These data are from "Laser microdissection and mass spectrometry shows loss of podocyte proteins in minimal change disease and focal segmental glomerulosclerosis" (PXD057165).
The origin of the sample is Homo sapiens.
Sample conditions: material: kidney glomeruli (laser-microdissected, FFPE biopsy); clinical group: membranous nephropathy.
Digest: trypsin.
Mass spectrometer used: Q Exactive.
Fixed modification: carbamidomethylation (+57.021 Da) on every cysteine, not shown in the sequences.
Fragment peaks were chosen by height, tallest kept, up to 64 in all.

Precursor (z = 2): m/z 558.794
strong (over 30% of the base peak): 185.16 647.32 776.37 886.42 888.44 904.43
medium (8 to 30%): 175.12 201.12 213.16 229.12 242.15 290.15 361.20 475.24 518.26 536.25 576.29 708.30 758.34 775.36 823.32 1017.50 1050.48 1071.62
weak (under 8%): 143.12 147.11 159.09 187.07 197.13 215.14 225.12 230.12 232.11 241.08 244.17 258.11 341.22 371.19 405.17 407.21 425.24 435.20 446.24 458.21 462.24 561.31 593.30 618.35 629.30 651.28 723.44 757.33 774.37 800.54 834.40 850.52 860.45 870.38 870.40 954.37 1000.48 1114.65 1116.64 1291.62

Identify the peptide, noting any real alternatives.
* VLQEATNWR | confident

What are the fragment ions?
175.12 y1, 361.20 y2, 475.24 y3, 576.29 y4, 647.32 y5, 776.37 y6, 904.43 y7, 213.16 b2, 341.22 b3, 458.21 y3-NH3, 886.42 y7-H2O, 1000.48 y8-NH3, 185.16 a2, 242.15 LQ internal, 258.11 QE internal, 371.19 LQE internal, 159.09 immonium W

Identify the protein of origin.
Dendrin (DDN, O94850), residues 90 to 98.